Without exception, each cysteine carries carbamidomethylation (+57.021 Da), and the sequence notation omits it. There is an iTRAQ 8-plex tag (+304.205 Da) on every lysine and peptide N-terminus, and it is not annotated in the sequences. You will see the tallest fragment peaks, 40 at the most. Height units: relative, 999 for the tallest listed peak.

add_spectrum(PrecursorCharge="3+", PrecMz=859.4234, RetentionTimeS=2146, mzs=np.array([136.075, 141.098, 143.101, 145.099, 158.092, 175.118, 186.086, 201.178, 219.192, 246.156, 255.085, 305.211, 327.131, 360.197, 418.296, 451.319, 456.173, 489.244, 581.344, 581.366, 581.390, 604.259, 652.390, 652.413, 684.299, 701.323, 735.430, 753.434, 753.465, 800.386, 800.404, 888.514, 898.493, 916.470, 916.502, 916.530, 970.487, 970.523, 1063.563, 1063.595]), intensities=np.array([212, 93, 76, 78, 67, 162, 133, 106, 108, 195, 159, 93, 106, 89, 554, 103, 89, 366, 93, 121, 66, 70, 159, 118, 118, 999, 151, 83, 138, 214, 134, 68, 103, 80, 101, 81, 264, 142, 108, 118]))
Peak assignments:
136.075: immonium Y
158.092: y1-NH3
175.118: y1
186.086: int NA
246.156: y2
305.211: whole tag
418.296: b1
456.173: int PDNE
489.244: y4
581.366: b2
604.259: y5
652.390: b3
684.299: y6-NH3
701.323: y6
735.430: b4-H2O
753.434: b4
800.386: y7
888.514: a5
898.493: b5-H2O
916.502: b5
970.487: y9
1063.563: b6
Candidate: IYATYFGGDENAGLVPDNEAR (high, 99%)
Modified residues: only the fixed ones; Monoisotopic mass: 2575.2498 Da; Bond coverage: 13 of 20; Source protein: Alanine--tRNA ligase (Ahy_A03g016492, A0A445E3E5); Protein positions: 191-211; Taxon: Arachis hypogaea; Precursor neutral mass: 2575.248 Da

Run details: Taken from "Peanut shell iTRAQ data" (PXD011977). The sample material stems from Arachis hypogaea. Experimental condition: run type: fraction series; material: shell; extract: high-pH reversed-phase peptide fraction; itraq channels: mixed treatment conditions. Digestion of the proteins employed trypsin. Run on TripleTOF 5600.